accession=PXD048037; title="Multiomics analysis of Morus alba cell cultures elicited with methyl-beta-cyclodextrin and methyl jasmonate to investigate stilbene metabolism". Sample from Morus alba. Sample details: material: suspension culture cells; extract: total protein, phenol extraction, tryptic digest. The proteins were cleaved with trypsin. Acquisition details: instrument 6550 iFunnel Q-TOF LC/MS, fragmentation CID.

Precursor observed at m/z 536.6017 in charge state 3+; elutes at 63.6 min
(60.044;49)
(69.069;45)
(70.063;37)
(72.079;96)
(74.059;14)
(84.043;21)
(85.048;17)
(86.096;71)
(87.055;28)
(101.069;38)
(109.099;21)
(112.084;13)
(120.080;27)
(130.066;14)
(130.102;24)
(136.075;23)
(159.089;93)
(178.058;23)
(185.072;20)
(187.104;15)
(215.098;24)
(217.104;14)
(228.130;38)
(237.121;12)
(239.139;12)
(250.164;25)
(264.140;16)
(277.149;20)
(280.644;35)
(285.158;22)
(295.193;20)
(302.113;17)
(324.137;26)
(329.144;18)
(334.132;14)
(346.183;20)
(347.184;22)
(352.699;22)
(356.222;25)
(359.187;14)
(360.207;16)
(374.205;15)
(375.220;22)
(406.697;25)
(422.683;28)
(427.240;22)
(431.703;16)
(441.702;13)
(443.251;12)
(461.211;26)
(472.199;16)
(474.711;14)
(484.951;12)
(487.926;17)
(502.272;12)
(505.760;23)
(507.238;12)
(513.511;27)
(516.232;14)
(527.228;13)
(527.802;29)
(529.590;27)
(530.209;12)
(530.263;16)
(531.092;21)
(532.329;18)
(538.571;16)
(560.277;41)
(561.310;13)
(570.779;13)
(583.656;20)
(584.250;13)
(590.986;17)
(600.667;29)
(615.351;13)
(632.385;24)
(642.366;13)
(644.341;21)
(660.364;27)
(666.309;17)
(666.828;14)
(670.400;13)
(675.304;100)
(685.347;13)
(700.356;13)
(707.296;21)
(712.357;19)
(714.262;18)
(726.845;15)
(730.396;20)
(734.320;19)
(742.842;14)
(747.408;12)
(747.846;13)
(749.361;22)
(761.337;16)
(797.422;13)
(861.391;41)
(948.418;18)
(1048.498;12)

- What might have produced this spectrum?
  #1 IYVGNLSWDVDNGR [high]

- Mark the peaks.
  675.304 -> y6, 72.079 -> imm(V), 86.096 -> imm(L/I), 60.044 -> imm(S), 560.277 -> y5, 861.391 -> y7, 280.644 -> y5(2+), 87.055 -> imm(N), 422.683 -> y7-NH3(2+), 660.364 -> b6, 461.211 -> y4, 136.075 -> imm(Y), 346.183 -> y3, 329.144 -> internal VDN, 948.418 -> y8, 666.309 -> y12(2+), 530.263 -> b5-NH3, 474.711 -> y8(2+), 747.846 -> y13(2+), 642.366 -> b6-H2O, 1048.498 -> b9, 747.408 -> b7

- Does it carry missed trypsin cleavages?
  Missed sites: 0.